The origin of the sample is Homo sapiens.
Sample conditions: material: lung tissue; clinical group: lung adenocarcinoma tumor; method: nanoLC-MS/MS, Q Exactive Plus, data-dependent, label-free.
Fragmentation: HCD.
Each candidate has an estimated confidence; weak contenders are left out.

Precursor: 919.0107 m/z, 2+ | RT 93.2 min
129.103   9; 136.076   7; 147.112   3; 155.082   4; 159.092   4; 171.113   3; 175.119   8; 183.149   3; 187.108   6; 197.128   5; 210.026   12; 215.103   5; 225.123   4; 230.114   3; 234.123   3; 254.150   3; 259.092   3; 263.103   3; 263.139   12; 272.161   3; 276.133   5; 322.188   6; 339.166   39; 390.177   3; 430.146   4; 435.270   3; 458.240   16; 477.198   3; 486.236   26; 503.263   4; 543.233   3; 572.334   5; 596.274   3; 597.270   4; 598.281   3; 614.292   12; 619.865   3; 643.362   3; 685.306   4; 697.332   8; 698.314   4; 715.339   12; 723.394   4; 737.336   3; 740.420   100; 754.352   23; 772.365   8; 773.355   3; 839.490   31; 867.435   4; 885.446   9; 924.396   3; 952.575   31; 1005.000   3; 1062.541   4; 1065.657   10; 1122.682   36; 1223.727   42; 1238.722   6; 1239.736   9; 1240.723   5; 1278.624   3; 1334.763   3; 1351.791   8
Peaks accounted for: int(GL) 171.113, y1 175.119, a2 197.128, b2 225.123, int(QT) 230.114, int(TGL-H2O) 254.150, int(TGL) 272.161, int(FQ) 276.133, y2 322.188, b3 339.166, int(NFQ) 390.177, y3 435.270, a4 458.240, b4 486.236, int(LNFQ) 503.263, y4 572.334, b5-NH3 597.270, b5 614.292, y5 643.362, b6-H2O 697.332, b6-NH3 698.314, b6 715.339, y6-NH3 723.394, y6 740.420, b7-H2O 754.352, b7 772.365, y7 839.490, b8-H2O 867.435, b8 885.446, y8 952.575, y9 1065.657, y10 1122.682, y11 1223.727, y12-NH3 1334.763, y12 1351.791
Peptide: [Gln->pyro-Glu]-QLNFQTGLLVPAHIFR
Chance of being right: 0.99
Modifications: cyclisation to pyroglutamate on the N-terminus; Monoisotopic mass: 1836.0046 Da; Share of listed intensity explained: 78%; Cleavages seen: 14 of 15; Protein: Fibulin-2 (FBLN2, P98095); Position in protein: 1090-1105; Species: Homo sapiens